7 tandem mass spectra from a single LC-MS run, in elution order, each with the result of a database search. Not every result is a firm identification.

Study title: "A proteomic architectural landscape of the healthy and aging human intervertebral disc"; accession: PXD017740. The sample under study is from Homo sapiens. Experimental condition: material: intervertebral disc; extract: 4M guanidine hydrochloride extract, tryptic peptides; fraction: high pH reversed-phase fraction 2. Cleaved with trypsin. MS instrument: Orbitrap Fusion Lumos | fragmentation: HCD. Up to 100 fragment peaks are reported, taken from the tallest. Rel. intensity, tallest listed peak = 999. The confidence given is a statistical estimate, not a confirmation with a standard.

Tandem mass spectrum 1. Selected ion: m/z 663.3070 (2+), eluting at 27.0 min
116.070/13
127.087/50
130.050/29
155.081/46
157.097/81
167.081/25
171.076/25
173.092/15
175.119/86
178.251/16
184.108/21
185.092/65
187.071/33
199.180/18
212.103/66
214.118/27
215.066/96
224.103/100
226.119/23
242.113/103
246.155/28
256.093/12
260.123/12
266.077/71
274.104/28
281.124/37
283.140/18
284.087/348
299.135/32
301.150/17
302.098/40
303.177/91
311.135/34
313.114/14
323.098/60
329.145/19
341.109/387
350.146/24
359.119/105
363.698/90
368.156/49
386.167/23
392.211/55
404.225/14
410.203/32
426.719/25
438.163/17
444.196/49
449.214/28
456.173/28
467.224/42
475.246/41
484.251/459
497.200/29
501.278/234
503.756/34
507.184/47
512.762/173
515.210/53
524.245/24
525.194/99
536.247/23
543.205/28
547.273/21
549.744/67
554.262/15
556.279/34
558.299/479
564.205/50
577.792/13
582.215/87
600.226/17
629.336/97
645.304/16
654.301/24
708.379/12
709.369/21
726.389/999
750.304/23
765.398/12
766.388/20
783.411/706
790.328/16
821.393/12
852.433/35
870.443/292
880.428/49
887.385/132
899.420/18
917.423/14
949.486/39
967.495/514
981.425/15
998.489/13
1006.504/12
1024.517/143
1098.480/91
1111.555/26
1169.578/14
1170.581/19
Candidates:
1. [Formyl]-GESGPSGPAGPTGAR (probable)
Calculated monoisotopic mass: 1324.6008 Da | Cleavages seen: 13 of 14 | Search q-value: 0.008 | Precursor neutral mass: 1324.599 Da
Peak assignments: 127.087 -> int. GP-CO; 155.081 -> int. GP; 157.097 -> int. PS-CO; 167.081 -> int. PS-H2O; 175.119 -> y1; 185.092 -> int. PS; 187.071 -> a2; 215.066 -> b2; 224.103 -> int. SGP-H2O; 226.119 -> int. GPA; 242.113 -> int. SGP; 246.155 -> y2; 274.104 -> a3; 283.140 -> int. GPAG; 284.087 -> b3-H2O; 299.135 -> int. GPSG; 302.098 -> b3; 303.177 -> y3; 329.145 -> int. SGPS; 341.109 -> b4-H2O; 359.119 -> b4; 363.698 -> y8++; 392.211 -> y9++; 404.225 -> y4; 410.203 -> int. PSGPA; 426.719 -> y10-H2O++; 438.163 -> b5-H2O; 456.173 -> b5; 467.224 -> int. PSGPAG; 475.246 -> y11-H2O++; 484.251 -> y11++; 501.278 -> y5; 503.756 -> y12-H2O++; 512.762 -> y12++; 515.210 -> a6; 525.194 -> b6-H2O; 543.205 -> b6; 547.273 -> y13-H2O++; 556.279 -> y13++; 558.299 -> y6; 582.215 -> b7-H2O; 600.226 -> b7; 629.336 -> y7; 654.301 -> parent-H2O++; 708.379 -> y8-H2O; 709.369 -> y8-NH3; 726.389 -> y8; 750.304 -> b9-H2O; 765.398 -> y9-H2O; 766.388 -> y9-NH3; 783.411 -> y9; 852.433 -> y10-H2O; 870.443 -> y10; 949.486 -> y11-H2O; 967.495 -> y11; 1006.504 -> y12-H2O; 1024.517 -> y12; 1111.555 -> y13

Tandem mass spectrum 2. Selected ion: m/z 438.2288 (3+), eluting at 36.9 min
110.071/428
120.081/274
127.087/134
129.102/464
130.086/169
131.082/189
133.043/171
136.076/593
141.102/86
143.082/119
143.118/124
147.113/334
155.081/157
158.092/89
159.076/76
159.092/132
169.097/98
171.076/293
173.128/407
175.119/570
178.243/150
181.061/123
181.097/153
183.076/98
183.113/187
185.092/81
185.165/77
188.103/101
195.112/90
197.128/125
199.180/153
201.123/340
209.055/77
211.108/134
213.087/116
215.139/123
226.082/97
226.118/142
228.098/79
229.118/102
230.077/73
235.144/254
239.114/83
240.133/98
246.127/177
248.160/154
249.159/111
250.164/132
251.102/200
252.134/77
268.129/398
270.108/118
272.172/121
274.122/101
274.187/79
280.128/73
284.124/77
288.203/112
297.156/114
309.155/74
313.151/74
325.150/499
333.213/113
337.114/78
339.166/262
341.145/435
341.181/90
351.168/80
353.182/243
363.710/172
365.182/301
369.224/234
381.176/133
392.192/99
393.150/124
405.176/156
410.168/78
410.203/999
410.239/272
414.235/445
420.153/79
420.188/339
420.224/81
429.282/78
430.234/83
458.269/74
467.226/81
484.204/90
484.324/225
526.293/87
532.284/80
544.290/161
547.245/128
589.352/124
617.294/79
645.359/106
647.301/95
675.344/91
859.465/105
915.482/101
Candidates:
1. ENELTHDIITK (probable)
Calculated monoisotopic mass: 1311.6670 Da | Cleavages seen: 5 of 10 | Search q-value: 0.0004 | Precursor neutral mass: 1311.665 Da
Peak assignments: 110.071 -> immonium H; 129.102 -> y1-H2O; 130.086 -> y1-NH3; 147.113 -> y1; 226.082 -> b2-H2O; 248.160 -> y2; 363.710 -> y6++; 414.235 -> y7++; 526.293 -> y9-H2O++; 589.352 -> y5

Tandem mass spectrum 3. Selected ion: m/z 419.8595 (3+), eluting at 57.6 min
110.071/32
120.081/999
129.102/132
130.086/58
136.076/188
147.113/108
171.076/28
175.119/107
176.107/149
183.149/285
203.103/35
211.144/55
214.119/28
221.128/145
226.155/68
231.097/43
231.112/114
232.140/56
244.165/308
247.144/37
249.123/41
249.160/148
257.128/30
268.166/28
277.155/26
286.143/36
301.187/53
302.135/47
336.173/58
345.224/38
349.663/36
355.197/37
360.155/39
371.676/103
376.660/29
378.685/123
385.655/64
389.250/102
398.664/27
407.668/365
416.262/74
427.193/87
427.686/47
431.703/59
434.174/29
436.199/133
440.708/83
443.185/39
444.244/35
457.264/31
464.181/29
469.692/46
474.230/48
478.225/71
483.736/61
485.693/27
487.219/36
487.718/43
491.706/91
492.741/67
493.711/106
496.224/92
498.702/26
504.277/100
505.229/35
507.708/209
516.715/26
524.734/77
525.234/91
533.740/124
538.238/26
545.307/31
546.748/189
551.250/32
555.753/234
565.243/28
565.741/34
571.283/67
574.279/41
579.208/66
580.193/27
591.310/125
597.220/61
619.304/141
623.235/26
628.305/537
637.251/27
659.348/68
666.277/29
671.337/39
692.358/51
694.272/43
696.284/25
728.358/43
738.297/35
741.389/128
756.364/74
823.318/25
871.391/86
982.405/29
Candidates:
1. FTEAIVDAEPK and a calcium ion in place of two protons (+37.947 Da), position not fixed by the fragments (probable)
Precursor neutral mass: 1256.557 Da
Peak assignments: 120.081 -> immonium F; 129.102 -> y1-H2O; 130.086 -> y1-NH3; 147.113 -> y1; 221.128 -> a2; 226.155 -> y2-H2O; 231.112 -> b2-H2O; 244.165 -> y2; 249.123 -> b2; 302.135 -> int. TEA; 355.197 -> y3-H2O; 360.155 -> b3-H2O; 431.703 -> y8-H2O++; 440.708 -> y8++; 444.244 -> y4; 496.224 -> y9-H2O++; 505.229 -> y9++; 546.748 -> y10-H2O++; 555.753 -> y10++; 579.208 -> y5-H2O; 580.193 -> y5-NH3; 597.220 -> y5; 696.284 -> y6

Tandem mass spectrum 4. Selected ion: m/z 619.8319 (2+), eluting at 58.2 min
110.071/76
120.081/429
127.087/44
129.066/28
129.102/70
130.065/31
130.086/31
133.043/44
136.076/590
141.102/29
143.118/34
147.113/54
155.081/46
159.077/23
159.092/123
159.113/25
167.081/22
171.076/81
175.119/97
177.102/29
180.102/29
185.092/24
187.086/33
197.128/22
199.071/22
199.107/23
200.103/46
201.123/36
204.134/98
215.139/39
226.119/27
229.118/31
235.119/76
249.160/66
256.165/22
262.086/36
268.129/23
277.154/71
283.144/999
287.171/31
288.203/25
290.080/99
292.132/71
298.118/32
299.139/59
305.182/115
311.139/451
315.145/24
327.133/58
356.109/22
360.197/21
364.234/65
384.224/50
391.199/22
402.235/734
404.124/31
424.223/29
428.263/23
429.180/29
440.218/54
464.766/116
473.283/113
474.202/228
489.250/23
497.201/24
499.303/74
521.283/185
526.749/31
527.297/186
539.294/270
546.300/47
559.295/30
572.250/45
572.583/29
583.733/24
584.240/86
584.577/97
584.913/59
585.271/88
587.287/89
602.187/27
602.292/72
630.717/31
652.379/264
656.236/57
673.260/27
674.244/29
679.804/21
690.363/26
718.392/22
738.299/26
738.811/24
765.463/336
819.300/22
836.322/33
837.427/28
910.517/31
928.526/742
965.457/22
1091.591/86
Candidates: no reliable match
Precursor neutral mass: 1237.649 Da

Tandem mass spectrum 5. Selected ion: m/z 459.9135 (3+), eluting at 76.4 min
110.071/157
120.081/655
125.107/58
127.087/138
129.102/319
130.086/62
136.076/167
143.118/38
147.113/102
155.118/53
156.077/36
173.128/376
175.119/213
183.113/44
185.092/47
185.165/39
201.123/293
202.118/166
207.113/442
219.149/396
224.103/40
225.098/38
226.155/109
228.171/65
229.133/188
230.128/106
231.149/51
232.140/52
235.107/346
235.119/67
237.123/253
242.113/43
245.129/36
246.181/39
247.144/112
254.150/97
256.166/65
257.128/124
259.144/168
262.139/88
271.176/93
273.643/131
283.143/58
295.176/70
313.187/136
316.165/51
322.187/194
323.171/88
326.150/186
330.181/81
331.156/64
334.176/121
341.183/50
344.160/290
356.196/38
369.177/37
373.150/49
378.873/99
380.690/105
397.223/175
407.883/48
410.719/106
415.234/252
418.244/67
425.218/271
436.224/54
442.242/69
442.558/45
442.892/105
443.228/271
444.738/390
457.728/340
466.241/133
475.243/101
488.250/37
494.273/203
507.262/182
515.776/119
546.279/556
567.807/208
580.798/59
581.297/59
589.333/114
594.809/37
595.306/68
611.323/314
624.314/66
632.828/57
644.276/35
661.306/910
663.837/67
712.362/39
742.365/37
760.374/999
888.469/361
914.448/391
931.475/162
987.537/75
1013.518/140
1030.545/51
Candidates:
1. LSFVK[Carbamyl]VDSHFR (probable)
Calculated monoisotopic mass: 1376.7201 Da | Cleavages seen: 10 of 10 | Precursor neutral mass: 1376.719 Da
Peak assignments: 110.071 -> immonium H; 120.081 -> immonium F; 173.128 -> a2; 175.119 -> y1; 183.113 -> b2-H2O; 201.123 -> b2; 207.113 -> int. SF-CO; 219.149 -> int. FV-CO; 225.098 -> int. SH; 230.128 -> y3++; 235.107 -> int. SF; 247.144 -> int. FV; 271.176 -> int. VK[Carbamyl]; 273.643 -> y4++; 316.165 -> int. SFV-H2O; 322.187 -> y2; 330.181 -> b3-H2O; 331.156 -> y5++; 334.176 -> int. SFV; 380.690 -> y6++; 418.244 -> int. FVK[Carbamyl]; 457.728 -> y7-NH3++; 466.241 -> y7++; 507.262 -> y8-NH3++; 515.776 -> y8++; 546.279 -> y4; 580.798 -> y9-NH3++; 581.297 -> y9-NH3++ 13C; 624.314 -> y10-NH3++; 632.828 -> y10++; 644.276 -> y5-NH3; 661.306 -> y5; 742.365 -> y6-H2O; 760.374 -> y6; 914.448 -> y7-NH3; 931.475 -> y7; 1013.518 -> y8-NH3; 1030.545 -> y8

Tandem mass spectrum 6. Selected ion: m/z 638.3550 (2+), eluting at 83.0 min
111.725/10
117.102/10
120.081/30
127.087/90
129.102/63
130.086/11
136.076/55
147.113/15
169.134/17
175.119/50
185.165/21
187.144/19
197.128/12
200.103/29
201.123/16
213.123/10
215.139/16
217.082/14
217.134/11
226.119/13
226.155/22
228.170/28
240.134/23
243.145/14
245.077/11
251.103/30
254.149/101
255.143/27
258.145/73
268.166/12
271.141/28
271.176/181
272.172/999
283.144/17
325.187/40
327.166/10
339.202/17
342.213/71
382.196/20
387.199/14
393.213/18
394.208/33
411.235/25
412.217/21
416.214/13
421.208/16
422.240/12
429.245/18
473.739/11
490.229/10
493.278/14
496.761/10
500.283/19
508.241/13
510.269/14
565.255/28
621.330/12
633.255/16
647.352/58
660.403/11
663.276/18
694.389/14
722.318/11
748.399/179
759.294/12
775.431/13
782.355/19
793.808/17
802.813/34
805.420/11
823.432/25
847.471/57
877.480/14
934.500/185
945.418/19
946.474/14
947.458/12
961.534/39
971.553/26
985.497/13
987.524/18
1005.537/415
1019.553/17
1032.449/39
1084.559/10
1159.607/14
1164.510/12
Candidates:
1. VK[Carbamyl]ASVTFLDPR (probable)
Calculated monoisotopic mass: 1274.6983 Da | Cleavages seen: 9 of 10 | Precursor neutral mass: 1274.695 Da
Peak assignments: 120.081 -> immonium F; 175.119 -> y1; 201.123 -> int. VT; 240.134 -> int. ASV-H2O; 243.145 -> int. K[Carbamyl]A; 254.149 -> b2-NH3; 255.143 -> y2-NH3; 258.145 -> int. ASV; 271.176 -> b2; 272.172 -> y2; 325.187 -> b3-NH3; 342.213 -> b3; 387.199 -> y3; 411.235 -> b4-H2O; 412.217 -> b4-NH3; 429.245 -> b4; 500.283 -> y4; 647.352 -> y5; 748.399 -> y6; 847.471 -> y7; 934.500 -> y8; 987.524 -> b9-NH3; 1005.537 -> y9; 1084.559 -> b10-NH3; 1159.607 -> y10-NH3

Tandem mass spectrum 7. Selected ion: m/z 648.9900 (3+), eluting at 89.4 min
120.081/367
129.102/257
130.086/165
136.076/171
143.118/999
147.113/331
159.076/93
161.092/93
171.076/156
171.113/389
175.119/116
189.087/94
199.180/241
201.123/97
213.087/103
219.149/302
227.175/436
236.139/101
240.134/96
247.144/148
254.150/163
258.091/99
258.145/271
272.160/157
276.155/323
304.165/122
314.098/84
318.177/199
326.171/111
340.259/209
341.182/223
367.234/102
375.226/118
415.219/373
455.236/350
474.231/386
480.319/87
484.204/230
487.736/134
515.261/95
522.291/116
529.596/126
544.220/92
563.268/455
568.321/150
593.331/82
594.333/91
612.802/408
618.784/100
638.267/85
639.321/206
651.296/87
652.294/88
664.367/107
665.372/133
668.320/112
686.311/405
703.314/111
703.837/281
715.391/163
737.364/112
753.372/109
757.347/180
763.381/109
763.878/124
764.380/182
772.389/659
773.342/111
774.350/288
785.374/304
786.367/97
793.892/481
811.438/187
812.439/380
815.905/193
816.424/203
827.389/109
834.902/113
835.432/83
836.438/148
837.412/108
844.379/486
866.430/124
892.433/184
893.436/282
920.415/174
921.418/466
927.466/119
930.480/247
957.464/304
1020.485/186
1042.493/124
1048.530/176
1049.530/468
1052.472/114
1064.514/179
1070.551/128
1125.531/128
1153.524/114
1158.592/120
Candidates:
1. GLTSPC[Carbamidomethyl]K[Carbamyl]DINTFIHGNK (probable)
Calculated monoisotopic mass: 1943.9523 Da | Cleavages seen: 11 of 16 | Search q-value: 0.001 | Precursor neutral mass: 1943.948 Da
Peak assignments: 120.081 -> immonium F; 129.102 -> y1-H2O; 130.086 -> y1-NH3; 143.118 -> a2; 147.113 -> y1; 171.113 -> b2; 254.150 -> b3-H2O; 272.160 -> b3; 318.177 -> y3; 341.182 -> b4-H2O; 455.236 -> y4; 522.291 -> y9++; 544.220 -> int. PC[Carbamidomethyl]K[Carbamyl]D; 568.321 -> y5; 715.391 -> y6; 737.364 -> b13-NH3++; 785.374 -> y13-NH3++; 793.892 -> y13++; 837.412 -> y14++; 930.480 -> y8; 1158.592 -> y10